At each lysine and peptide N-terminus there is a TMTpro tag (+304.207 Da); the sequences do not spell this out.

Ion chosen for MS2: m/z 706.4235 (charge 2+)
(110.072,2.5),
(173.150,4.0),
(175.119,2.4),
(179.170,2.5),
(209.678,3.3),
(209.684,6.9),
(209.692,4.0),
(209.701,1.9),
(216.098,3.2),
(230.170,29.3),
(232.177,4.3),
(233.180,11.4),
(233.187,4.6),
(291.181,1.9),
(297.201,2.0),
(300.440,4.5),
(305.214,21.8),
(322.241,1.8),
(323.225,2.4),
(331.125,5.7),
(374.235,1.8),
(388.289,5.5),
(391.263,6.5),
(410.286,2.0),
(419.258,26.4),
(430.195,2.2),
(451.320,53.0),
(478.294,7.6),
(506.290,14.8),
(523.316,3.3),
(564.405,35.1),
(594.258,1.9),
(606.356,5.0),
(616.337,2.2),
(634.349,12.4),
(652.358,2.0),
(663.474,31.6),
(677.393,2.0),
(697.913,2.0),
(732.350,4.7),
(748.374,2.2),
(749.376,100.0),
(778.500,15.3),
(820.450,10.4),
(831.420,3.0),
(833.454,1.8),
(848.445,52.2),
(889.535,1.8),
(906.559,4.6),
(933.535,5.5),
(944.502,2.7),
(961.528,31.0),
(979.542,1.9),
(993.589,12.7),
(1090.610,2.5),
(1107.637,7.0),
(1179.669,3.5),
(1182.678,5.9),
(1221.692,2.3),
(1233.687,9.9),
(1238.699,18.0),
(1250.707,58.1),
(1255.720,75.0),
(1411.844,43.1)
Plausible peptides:
1. NSQDVLK, secure, 99%
Chemical formula: C49[13C]14H108N12[15N]4O19; Theoretical neutral mass: 1410.8328 Da; Bonds covered: 6 of 6; Measured neutral mass: 1410.832 Da
Interpreted peaks:
* 216.098 = SQ internal
* 305.214 = cleaved tag
* 331.125 = SQD internal
* 391.263 = a1
* 419.258 = b1
* 430.195 = SQDV internal
* 451.320 = y1
* 478.294 = a2
* 506.290 = b2
* 564.405 = y2
* 606.356 = a3
* 616.337 = b3-18
* 634.349 = b3
* 663.474 = y3
* 697.913 = parent-17(2+)
* 732.350 = b4-17
* 749.376 = b4
* 778.500 = y4
* 820.450 = a5
* 831.420 = b5-17
* 848.445 = b5
* 889.535 = y5-17
* 906.559 = y5
* 933.535 = a6
* 944.502 = b6-17
* 961.528 = b6
* 993.589 = y6
* 1411.844 = parent

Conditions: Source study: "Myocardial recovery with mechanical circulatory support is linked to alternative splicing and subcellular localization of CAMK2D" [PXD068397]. The sample under study is from Homo sapiens. The proteins underwent trypsin digestion. Instrument of acquisition: Q Exactive HF-X. Note that fragments of known charge are reported as if singly charged.